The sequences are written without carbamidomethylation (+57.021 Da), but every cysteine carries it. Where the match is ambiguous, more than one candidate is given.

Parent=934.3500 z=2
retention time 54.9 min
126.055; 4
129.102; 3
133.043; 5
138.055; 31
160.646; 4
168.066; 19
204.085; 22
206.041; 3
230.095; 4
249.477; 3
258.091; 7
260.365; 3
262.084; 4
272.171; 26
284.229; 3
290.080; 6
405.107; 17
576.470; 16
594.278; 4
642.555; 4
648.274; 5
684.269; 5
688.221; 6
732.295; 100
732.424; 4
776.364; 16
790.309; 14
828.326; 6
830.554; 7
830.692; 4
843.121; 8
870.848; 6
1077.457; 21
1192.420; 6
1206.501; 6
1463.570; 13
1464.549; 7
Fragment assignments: 272.17 (y2 +PR), 648.27 (y5 +CSE), 776.36 (y6 +K), 1077.46 (y9 +GEN(+0.98)), 1206.50 (y10 +E), 1463.57 (y12 +PC), 732.30 (y12²⁺), 290.08 (b2 +CE), 405.11 (b3 +D), 133.04 (a1), 262.08 (a2), 230.10 (internal-PC-CO), 258.09 (internal-PC), 688.22 (internal-PCEGEN(+0.98))
Ranking:
#1 CEDPCEGEN(+0.98)KCSEPR	almost certain
Modifications: deamidation on N9
Calculated mass: 1866.6819 Da
Mass error: +1.9 ppm
Matched intensity: 56%
Cleavages seen: 7 of 14
Taxon: Homo sapiens
Stretches of unproven order: C1-E2, P4-C5, G7-N9, C11-E13, P14-R15

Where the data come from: This sample is of Homo sapiens origin. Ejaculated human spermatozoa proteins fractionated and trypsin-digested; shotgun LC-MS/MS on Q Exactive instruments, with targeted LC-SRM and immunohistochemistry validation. Sample details: material: ejaculated spermatozoa. The digest was prepared with trypsin. Fragmentation used: HCD.